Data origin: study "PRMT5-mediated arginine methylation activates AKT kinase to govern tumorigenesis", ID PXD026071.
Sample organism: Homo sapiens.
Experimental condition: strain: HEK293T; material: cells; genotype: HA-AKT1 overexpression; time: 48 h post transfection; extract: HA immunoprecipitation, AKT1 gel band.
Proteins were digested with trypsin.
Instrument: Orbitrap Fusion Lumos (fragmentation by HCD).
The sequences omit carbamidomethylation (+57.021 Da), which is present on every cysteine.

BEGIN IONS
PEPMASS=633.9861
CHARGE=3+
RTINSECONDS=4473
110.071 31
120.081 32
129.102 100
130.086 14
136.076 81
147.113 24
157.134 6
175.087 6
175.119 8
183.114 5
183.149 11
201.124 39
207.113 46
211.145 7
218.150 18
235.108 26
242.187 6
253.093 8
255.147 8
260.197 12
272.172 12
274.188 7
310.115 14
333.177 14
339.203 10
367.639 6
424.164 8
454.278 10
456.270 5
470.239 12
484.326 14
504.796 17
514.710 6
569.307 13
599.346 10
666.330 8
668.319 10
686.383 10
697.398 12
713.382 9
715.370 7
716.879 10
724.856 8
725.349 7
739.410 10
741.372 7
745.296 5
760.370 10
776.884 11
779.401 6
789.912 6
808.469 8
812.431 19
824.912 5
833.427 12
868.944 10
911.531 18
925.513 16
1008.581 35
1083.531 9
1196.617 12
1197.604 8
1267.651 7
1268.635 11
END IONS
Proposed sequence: YALAGRPLAELCDHN[Deamidated]AK 0.99
PTMs: deamidation on N15; Chemical formula: C82H130N24O26S; Calculated monoisotopic mass: 1898.9309 Da; Error: +2.9 ppm; Matched intensity: 48%; From protein: GATOR2 complex protein WDR24 (WDR24, Q96S15); Position in protein: 419-435; Residues whose order the peaks leave open: G5-L11, C12-D13
Peak annotations: y1 at 147.113 | y2 at 218.150 | y3 at 333.177 | y4 at 470.239 | y6 at 745.296 | y13^2 at 741.372 | y14^2 at 776.884 | y15^2 at 833.427 | y16^2 at 868.944 | b2 at 235.108 | y1-H2O at 129.102 | y1-NH3 at 130.086 | y2-NH3 at 201.124 | y15-NH3^2 at 824.912 | a2 at 207.113 | imm. H at 110.071 | imm. Y at 136.076